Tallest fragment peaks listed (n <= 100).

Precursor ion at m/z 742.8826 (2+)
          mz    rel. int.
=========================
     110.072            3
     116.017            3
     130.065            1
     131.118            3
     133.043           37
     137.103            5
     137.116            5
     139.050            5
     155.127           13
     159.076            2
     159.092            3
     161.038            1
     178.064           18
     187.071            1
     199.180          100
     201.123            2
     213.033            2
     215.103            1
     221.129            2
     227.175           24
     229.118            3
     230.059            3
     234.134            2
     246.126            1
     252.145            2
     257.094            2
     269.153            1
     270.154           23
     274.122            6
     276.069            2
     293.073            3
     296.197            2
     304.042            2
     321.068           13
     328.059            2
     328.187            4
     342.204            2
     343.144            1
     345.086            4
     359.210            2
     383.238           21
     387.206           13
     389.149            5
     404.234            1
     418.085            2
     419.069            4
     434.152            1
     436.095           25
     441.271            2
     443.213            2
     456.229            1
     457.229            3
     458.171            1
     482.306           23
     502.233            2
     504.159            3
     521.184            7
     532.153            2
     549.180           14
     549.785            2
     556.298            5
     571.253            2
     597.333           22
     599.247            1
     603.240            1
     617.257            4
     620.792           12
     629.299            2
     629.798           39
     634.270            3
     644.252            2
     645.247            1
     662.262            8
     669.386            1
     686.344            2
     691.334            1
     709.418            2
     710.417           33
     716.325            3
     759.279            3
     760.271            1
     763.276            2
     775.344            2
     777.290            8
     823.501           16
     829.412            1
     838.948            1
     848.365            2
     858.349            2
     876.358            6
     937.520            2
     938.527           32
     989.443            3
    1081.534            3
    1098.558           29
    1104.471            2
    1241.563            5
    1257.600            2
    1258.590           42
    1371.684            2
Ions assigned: 133.04 (C(cam) immonium), 199.18 (a2), 201.12 (int IS), 227.18 (b2), 229.12 (int DL), 274.12 (int IC[+57.0215]), 276.07 (int C[+57.0215]D), 293.07 (int C[+57.0215]C[+57.0215]-28), 321.07 (int C[+57.0215]C[+57.0215]), 342.20 (int DLI), 359.21 (a3), 387.21 (b3), 389.15 (int C[+57.0215]DL), 434.15 (int IC[+57.0215]C[+57.0215]), 436.10 (int C[+57.0215]C[+57.0215]D), 502.23 (int C[+57.0215]DLI), 549.18 (int IC[+57.0215]C[+57.0215]D), 597.33 (y6), 634.27 (a5), 644.25 (b5-18), 662.26 (b5), 710.42 (y7), 775.34 (b6), 823.50 (y8), 938.53 (y9), 1098.56 (y10), 1258.59 (y11), 1371.68 (y12)
ID: IIC[+57.0215]C[+57.0215]DLISPTVPP (confidence 0.98)
Calculated mass: 1483.7415 Da; Mass error: +6.2 ppm; Cleavages seen: 7 of 12; Residues the ladder does not order: S8-P13

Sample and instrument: Sample: Homo sapiens. Fragmented using HCD.